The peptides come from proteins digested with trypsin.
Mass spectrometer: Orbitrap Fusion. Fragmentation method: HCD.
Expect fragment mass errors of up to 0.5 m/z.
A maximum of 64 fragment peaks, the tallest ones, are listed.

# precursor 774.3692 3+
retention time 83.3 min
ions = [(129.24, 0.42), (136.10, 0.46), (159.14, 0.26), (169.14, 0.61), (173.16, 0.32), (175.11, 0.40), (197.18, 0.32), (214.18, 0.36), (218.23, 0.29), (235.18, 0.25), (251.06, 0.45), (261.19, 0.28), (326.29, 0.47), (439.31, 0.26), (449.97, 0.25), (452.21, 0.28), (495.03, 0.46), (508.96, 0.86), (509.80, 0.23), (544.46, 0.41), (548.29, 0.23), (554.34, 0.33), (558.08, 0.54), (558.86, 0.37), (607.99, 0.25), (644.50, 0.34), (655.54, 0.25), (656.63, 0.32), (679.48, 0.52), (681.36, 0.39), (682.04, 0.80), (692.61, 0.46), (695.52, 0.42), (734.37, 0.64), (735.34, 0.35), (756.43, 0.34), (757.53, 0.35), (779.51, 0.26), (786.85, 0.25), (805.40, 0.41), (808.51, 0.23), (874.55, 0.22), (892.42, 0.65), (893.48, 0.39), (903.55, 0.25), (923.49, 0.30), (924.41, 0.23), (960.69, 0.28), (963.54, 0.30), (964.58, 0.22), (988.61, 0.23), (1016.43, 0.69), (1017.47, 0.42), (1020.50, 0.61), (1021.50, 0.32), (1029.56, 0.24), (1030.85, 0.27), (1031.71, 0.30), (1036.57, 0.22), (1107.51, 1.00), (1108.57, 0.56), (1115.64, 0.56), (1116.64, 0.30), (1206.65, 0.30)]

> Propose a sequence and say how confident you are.
MEQFRPNLVVSGASAWEEDR
Estimated confidence: 99%

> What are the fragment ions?
1107.51	y10+
508.96	b8++
1016.43	b18++ or b8+
892.42	y7+
734.37	y5+
1020.50	y9+
1108.57	y10+ iso1
1115.64	b9+
805.40	y6+
175.11	y1+
735.34	y5+ iso1
554.34	y10++
1021.50	y9+ iso1
1206.65	y11+
963.54	y8+
1116.64	b9+ iso1
452.21	b7++
261.19	b2+
159.14	immonium W
903.55	b7+
607.99	b10++
548.29	y4+
988.61	a8+
964.58	y8+ iso1

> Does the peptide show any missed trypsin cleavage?
Missed sites: 0.